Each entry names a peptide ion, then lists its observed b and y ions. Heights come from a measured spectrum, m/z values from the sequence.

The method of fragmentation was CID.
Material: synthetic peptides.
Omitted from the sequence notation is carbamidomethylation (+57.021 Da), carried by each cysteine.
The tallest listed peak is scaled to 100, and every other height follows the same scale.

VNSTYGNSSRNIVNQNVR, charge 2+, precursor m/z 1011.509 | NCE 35
388.23 6% (y3)
516.29 19% (y4)
556.82 6% (y9^2+)
565.26 3% (b5)
600.33 12% (y10^2+)
630.33 69% (y5)
643.85 6% (y11^2+)
696.85 3% (b13^2+)
700.87 9% (y12^2+)
729.40 100% (y6)
736.33 6% (b7)
753.87 6% (b14^2+)
810.91 38% (y14^2+)
817.90 6% (b15^2+)
823.36 6% (b8)
842.48 47% (y7)
861.44 25% (y15^2+)
874.92 9% (b16^2+)
904.95 28% (y16^2+)
910.39 9% (b9)
924.45 12% (b17^2+)
956.53 91% (y8)
961.97 6% (y17^2+)
1066.49 31% (b10)
1112.63 3% (y9)
1180.53 25% (b11)
1199.66 6% (y10)
1286.69 3% (y11)
1293.62 31% (b12)
1392.69 72% (b13)
1506.73 28% (b14)
1634.79 16% (b15)
1748.83 22% (b16)
1847.90 38% (b17)

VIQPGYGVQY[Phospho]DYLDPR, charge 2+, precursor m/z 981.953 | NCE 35
341.22 2% (b3)
387.20 2% (y3)
500.28 1% (y4)
658.36 3% (b6)
663.35 3% (y5)
763.32 2% (y12^2+)
778.37 2% (y6)
811.85 100% (y13^2+)
814.45 5% (b8)
875.88 15% (y14^2+)
932.42 10% (y15^2+)
942.50 4% (b9)
1021.40 4% (y7)
1149.46 4% (y8)
1185.53 2% (b10)
1248.53 2% (y9)
1300.56 2% (b11)
1305.55 10% (y10)
1463.62 1% (b12)
1468.61 1% (y11)
1525.64 1% (y12)
1576.71 3% (b13)
1622.69 21% (y13)
1691.74 12% (b14)

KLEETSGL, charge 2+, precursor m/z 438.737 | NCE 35
132.10 13% (y1)
189.12 50% (y2)
242.19 21% (b2)
250.64 3% (b4^2+)
276.16 39% (y3)
371.23 82% (b3)
373.19 13% (b7^2+)
377.20 47% (y4)
500.27 55% (b4)
506.25 71% (y5)
601.32 55% (b5)
635.29 32% (y6)
688.35 84% (b6)
745.37 100% (b7)

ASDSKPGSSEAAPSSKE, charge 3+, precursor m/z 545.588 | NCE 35
159.08 2% (b2)
274.10 44% (b3)
276.16 7% (y2)
309.66 10% (y6^2+)
345.18 5% (y7^2+)
361.14 9% (b4)
363.19 10% (y3)
365.67 1% (b8^2+)
409.70 4% (y8^2+)
450.22 14% (y4)
453.21 2% (y9^2+)
473.71 16% (b10^2+)
489.23 25% (b5)
496.73 7% (y10^2+)
509.23 72% (b11^2+)
525.24 7% (y11^2+)
547.27 2% (y5)
573.77 11% (y12^2+)
586.28 4% (b6)
593.27 2% (b13^2+)
618.31 40% (y6)
636.79 5% (b14^2+)
637.81 15% (y13^2+)
643.30 2% (b7)
680.30 4% (b15^2+)
681.33 36% (y14^2+)
689.35 31% (y7)
730.34 12% (b8)
738.84 100% (y15^2+)
744.35 51% (b16^2+)
782.36 20% (y16^2+)
817.37 5% (b9)
818.39 5% (y8)
946.41 6% (b10)
1017.45 7% (b11)
1088.49 16% (b12)

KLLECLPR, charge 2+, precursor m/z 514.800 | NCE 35
175.12 2% (y1)
242.19 7% (b2)
272.17 11% (y2)
273.15 1% (y4^2+)
337.67 5% (y5^2+)
355.27 6% (b3)
385.26 6% (y3)
450.75 2% (y7^2+)
484.31 8% (b4)
545.29 32% (y4)
644.34 2% (b5)
674.33 40% (y5)
757.43 8% (b6)
787.41 100% (y6)
854.48 1% (b7)
900.50 74% (y7)

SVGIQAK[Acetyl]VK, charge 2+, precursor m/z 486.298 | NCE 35
147.11 3% (y1)
187.11 20% (b2)
244.13 7% (b3)
246.18 4% (y2)
308.19 2% (y5^2+)
357.21 19% (b4)
364.74 1% (y6^2+)
393.25 16% (y7^2+)
416.29 8% (y3)
442.78 3% (y8^2+)
556.31 2% (b6)
615.38 54% (y5)
726.41 3% (b7)
728.47 6% (y6)
785.49 100% (y7)
825.48 17% (b8)